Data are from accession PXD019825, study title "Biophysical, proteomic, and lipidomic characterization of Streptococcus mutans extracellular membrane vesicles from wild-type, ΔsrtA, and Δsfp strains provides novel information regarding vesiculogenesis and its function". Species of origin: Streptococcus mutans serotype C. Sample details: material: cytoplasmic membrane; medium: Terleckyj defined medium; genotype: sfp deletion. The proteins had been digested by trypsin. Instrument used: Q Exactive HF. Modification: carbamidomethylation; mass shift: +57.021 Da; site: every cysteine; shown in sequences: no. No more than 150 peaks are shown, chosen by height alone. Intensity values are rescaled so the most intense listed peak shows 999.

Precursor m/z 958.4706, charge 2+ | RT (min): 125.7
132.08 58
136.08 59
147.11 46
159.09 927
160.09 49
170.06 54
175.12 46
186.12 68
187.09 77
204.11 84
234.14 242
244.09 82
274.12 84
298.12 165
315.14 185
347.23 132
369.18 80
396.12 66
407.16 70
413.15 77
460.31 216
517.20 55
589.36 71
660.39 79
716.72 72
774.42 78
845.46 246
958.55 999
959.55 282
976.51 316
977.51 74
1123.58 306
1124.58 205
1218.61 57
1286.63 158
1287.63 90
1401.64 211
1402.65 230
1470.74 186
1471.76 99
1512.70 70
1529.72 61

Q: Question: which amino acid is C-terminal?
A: Lysine, i.e. K.

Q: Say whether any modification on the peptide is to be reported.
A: Negative.

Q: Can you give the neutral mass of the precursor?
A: It is 1914.927 Da, since (m/z − 1.00728) × 2 gives that value.

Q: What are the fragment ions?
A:
159.09,imm W
976.51,y9
1123.58,y10
845.46,y8
234.14,y2
1402.65,y12 isotope
460.31,y4
1401.64,y12
1124.58,y10 isotope
315.14,int WQ
1286.63,y11
347.23,y3
1287.63,y11 isotope
274.12,int SW
244.09,int QD
369.18,b3-H2O
660.39,y6
774.42,y7
977.51,y9 isotope
589.36,y5
407.16,int QDY
1512.70,y13-NH3
1529.72,y13
136.08,imm Y
517.20,int SWQD
160.09,imm W isotope
147.11,y1

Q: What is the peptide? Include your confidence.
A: LSWQDYFMANAELISK, 0.99

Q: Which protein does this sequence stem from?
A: Competence protein ComE (IGS65_009210, A0AAX1K251), residues 5 to 20.